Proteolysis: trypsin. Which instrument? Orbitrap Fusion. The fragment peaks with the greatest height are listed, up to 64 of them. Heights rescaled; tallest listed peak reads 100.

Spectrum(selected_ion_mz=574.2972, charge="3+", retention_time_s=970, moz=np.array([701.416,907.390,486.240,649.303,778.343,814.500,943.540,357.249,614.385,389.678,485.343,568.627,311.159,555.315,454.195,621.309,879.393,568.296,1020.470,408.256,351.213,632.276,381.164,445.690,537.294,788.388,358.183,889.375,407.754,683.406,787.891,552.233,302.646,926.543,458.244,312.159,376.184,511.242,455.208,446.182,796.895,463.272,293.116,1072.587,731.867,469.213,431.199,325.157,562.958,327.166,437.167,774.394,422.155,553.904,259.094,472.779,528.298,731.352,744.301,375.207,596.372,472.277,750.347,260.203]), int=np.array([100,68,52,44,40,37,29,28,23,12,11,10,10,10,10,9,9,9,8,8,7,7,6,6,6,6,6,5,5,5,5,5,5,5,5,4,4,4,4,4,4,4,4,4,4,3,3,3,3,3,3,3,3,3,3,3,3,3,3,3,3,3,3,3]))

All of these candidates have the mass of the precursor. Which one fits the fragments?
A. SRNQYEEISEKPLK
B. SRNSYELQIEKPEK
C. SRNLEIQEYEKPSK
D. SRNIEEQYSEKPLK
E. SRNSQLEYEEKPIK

Pick A, SRNQYEEISEKPLK.

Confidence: 0.99
What each peak is: {"y3+": 357.249, "y4+": 485.343, "y5+": 614.385, "y6+": 701.416, "y6++": 351.213, "y7+": 814.500, "y7++": 407.754, "y8+": 943.540, "y8++": 472.277, "y9+": 1072.587, "b3+": 358.183, "b4+": 486.240, "b5+": 649.303, "b5++": 325.157, "b6+": 778.343, "b6++": 389.678, "b7+": 907.390, "b7++": 454.195, "b8+": 1020.470, "b12++": 731.352, "b13++": 787.891, "y5-H2O+": 596.372, "y6-H2O+": 683.406, "y8-H2O++": 463.272, "b4-NH3+": 469.213, "b5-NH3+": 632.276, "b6-NH3++": 381.164, "b7-H2O+": 889.375, "b7-NH3++": 445.690, "a4+": 458.244, "a5+": 621.309, "a6+": 750.347, "a7+": 879.393, "precursor-H2O+++": 568.296, "precursor-NH3+++": 568.627, "internal EE": 259.094, "internal YEE": 422.155, "y8++ M+1": 472.779, "b13++ M+1": 788.388}